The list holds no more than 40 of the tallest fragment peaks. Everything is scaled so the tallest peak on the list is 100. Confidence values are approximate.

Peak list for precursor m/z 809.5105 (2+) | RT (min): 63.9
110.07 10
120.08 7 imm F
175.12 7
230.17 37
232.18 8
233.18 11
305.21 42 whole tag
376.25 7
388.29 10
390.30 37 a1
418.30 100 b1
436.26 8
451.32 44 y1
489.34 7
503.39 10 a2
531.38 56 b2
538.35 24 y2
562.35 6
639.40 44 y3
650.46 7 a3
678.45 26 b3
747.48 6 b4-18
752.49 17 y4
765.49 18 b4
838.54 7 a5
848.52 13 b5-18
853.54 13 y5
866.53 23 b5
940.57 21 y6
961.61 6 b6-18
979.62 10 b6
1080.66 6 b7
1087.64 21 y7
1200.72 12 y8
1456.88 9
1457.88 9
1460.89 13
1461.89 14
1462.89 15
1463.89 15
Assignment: [+304.2071]-LIFSTITSK[+304.2071] [99%]
Modifications: a TMTpro tag on the N-terminus and a TMTpro tag on K9
Explained intensity: 75%
Bonds covered: 8 of 8

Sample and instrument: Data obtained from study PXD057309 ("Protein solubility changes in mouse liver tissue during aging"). The sample originates from Mus musculus. Sample details: run type: fraction series; material: liver; fraction: 22. Peptides were produced with trypsin as the protease. The peptide ions were fragmented by HCD; the mass spectrometer was Orbitrap Exploris 480.